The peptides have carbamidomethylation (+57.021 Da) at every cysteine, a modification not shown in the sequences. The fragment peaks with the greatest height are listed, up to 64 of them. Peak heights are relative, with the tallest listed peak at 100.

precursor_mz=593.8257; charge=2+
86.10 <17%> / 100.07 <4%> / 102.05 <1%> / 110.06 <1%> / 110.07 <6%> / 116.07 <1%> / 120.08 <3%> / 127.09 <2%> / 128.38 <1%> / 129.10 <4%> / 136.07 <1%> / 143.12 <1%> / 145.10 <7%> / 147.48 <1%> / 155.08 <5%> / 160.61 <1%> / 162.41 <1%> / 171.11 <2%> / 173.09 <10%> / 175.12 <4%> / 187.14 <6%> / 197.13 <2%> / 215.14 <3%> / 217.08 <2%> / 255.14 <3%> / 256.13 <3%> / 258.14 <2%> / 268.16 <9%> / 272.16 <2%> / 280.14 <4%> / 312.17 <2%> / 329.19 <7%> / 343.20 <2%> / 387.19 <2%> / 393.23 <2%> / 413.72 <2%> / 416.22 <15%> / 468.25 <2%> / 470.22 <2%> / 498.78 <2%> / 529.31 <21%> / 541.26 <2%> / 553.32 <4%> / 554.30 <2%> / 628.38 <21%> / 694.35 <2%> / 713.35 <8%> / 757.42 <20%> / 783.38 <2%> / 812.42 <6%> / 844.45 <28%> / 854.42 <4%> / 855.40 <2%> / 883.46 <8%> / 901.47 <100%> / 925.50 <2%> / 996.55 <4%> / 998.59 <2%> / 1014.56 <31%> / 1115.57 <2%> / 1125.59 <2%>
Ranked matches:
#1 ATLGSEVLSGPR [0.99]
Modifications: none
Molecular formula: C50H87N15O18
Calculated mass: 1185.6354 Da
Explained intensity: 80%
Protein match: Chorein N-terminal domain-containing protein (TGME49_291180, S8F0C5)
Species: Toxoplasma gondii
Peaks accounted for:
  86.10 imm. L/I
  102.05 imm. E
  143.12 int LG-CO
  145.10 a2
  155.08 b2-H2O
  171.11 int LG
  173.09 b2
  175.12 y1
  187.14 int TL-CO
  197.13 int TL-H2O
  215.14 int TL
  217.08 int SE
  255.14 y2-NH3
  258.14 int LGS
  268.16 b3-H2O
  312.17 y3-NH3
  329.19 y3
  343.20 b4
  413.72 y8-H2O²⁺
  416.22 y4
  498.78 y10-H2O²⁺
  529.31 y5
  541.26 b6-H2O
  628.38 y6
  757.42 y7
  844.45 y8
  883.46 y9-H2O
  901.47 y9
  996.55 y10-H2O
  1014.56 y10

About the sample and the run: The origin of the sample is Toxoplasma gondii ME49. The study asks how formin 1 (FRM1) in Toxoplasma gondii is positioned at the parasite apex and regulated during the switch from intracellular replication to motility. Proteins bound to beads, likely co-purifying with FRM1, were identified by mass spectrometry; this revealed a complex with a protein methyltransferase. Sample details: strain: ME49; extract: in-gel tryptic digest. Proteolytic enzyme: trypsin. Instrument of acquisition: Orbitrap Eclipse.